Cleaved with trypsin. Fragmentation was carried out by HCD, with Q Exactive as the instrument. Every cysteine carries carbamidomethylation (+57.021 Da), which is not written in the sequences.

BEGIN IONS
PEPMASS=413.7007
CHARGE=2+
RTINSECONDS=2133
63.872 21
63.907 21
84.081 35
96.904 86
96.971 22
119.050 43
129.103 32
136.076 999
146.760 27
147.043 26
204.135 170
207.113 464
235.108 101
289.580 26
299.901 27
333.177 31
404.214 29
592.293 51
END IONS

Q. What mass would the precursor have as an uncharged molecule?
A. Computed: 825.387 Da. Method: (m/z − 1.00728) × 2.

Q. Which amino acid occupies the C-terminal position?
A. Lysine (K)

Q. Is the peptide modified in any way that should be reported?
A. The answer is no.

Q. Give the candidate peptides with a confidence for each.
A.
1) YASTAEGK, probability 98%

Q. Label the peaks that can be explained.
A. 136.076 = imm(Y), 207.113 = a2, 204.135 = y2, 235.108 = b2, 592.293 = y6, 84.081 = imm(K-NH3), 129.103 = y1-H2O, 333.177 = y3, 404.214 = y4

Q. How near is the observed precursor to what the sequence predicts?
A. Calculated m/z 413.7007 implies an error of 0.0 ppm.

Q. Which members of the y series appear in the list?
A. y2, y3, y4 and y6.

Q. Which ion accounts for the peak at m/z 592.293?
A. That peak, m/z 592.293, is y6: the last 6 residues (STAEGK), charge 1+.